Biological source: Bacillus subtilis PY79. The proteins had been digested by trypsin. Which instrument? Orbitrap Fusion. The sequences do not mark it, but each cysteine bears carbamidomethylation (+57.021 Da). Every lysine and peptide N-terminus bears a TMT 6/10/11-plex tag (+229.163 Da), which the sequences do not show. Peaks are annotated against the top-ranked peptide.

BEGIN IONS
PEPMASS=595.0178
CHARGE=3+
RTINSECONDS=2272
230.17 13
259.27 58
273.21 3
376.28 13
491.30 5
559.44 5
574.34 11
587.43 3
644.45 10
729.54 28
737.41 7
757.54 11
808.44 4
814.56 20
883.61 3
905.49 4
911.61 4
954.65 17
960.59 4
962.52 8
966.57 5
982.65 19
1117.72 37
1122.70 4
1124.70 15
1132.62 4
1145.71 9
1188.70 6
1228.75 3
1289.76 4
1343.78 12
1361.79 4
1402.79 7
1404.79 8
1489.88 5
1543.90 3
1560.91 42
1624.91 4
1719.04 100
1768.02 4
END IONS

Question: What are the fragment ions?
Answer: y1 at 376.28 | y2 at 491.30 | b1 at 587.43 | b2 at 644.45 | b3 at 757.54 | b4 at 814.56 | b5 at 911.61 | b6 at 982.65 | b7 at 1145.71 | y3-CH4SO at 574.34 | y4-CH4SO at 737.41 | y5-CH4SO at 808.44 | y6-CH4SO at 905.49 | y7-CH4SO at 962.52 | y9-CH4SO at 1132.62 | b8-CH4SO at 1228.75 | b9-CH4SO at 1343.78 | a1 at 559.44 | a3 at 729.54 | a5 at 883.61 | a6 at 954.65 | a7 at 1117.72 | tag ion at 230.17

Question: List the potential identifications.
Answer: KGIGPAYM[+15.9949]DK
Estimated probability: 99%
Lower-ranked matches: nothing close

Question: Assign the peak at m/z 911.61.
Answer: The ion at m/z 911.61 is b5, corresponding to the first 5 residues (KGIGP), charge 1+.

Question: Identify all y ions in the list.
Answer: y1 and y2.